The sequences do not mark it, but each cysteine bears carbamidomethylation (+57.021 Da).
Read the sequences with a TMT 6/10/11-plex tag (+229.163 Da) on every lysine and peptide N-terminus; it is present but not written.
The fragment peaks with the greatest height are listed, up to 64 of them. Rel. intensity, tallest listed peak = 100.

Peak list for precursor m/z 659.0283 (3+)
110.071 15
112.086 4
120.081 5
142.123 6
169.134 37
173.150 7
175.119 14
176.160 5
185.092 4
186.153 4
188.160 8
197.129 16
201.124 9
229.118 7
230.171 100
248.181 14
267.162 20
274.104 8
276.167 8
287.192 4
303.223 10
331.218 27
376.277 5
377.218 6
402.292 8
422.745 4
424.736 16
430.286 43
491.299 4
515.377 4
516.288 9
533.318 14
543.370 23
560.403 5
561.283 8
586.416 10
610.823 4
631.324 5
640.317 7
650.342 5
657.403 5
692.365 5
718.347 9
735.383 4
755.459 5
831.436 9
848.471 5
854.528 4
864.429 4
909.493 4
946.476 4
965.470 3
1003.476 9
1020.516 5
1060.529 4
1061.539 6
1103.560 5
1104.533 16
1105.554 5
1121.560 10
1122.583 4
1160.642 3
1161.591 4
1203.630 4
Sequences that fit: {"TVLDPVTGDLSDTRTR": "firm, 99%"}
Mods: only the fixed ones | Molecular formula: C80[13C]4H144N23[15N]O30 | Intensity explained: 75% | Bonds covered: 11 of 15 | Taxon: Mus musculus | Stretches of unproven order: D4-P5, G8-D9, S11-D12, T13-R14
Explained peaks: 112.09 is imm R-NH3, 169.13 is internal PV-CO, 175.12 is y1, 197.13 is internal PV, 201.12 is internal VT, 229.12 is internal LD, 230.17 is cleaved tag, 267.16 is y4 2+, 274.10 is internal TGD, 276.17 is y2, 303.22 is a1, 331.22 is b1, 402.29 is a2, 424.74 is y7 2+, 430.29 is b2, 515.38 is a3, 516.29 is y4-NH3, 533.32 is y4, 543.37 is b3, 561.28 is y10 2+, 610.82 is y11 2+, 631.32 is y5-NH3, 650.34 is y12-H2O 2+, 718.35 is y6-NH3, 735.38 is y6, 755.46 is b5, 831.44 is y7-NH3, 848.47 is y7, 854.53 is b6, 946.48 is y8-NH3, 1003.48 is y9-NH3, 1020.52 is y9, 1103.56 is y10-H2O, 1104.53 is y10-NH3, 1121.56 is y10

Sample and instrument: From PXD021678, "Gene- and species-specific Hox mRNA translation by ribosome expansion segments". The sample under study is from Mus musculus. The study asks how a stem-loop in the 5' UTR of mouse Hoxa9 mRNA recruits ribosomes through rRNA expansion segment ES9S. RNA-protein complexes were pulled down with 4xS1m-aptamer fusion RNAs (Hoxa9 elements P3 and P4 in C3H/10T1/2 cell lysate; Hoxa9 IRES180 and an unrelated viral IRES in E11.5 embryo lysate) against an aptamer-only control, and quantified by TMT 6plex. Digestion: trypsin. Fragmentation: HCD; instrument: LTQ Orbitrap Elite.